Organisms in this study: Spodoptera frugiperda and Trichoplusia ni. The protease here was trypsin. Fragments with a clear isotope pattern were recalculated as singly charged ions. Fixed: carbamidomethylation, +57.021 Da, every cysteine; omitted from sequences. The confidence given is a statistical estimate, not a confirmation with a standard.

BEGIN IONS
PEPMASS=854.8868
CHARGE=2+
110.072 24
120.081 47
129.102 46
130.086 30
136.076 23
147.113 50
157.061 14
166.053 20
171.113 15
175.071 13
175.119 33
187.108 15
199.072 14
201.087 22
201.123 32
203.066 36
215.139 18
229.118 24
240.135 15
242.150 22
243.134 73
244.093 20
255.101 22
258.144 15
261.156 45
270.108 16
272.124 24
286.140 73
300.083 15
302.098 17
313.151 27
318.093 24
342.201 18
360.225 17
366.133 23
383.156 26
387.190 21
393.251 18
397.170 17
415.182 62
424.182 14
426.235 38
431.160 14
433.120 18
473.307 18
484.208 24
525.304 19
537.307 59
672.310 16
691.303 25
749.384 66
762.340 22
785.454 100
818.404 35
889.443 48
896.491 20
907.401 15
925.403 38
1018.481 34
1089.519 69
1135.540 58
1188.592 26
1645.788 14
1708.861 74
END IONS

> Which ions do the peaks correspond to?
y1 +K = 147.113; y2 +N = 261.156; y3 +V = 360.225; y4 +L = 473.307; y7 +PSQ = 785.454; b2 +SD = 203.066; b3 +D = 318.093; b4 +D = 433.120; y1-H2O = 129.102; y1-NH3 = 130.086; y8-NH3 = 896.491; b3-H2O = 300.083; a2 = 175.071; int. QPS = 313.151; int. PSQL = 426.235; int. PSQLV = 525.304; F immonium = 120.081

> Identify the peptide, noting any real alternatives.
#1 SDDDSEFQPSQLVNK: 99%

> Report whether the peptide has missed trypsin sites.
Count: 0.

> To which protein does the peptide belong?
Regulation of nuclear pre-mRNA domain-containing protein 2 (LOC118279210, A0A9R0EYZ7, Spodoptera frugiperda), residues 137 to 151; the same sequence is also encoded elsewhere (other genes: 1).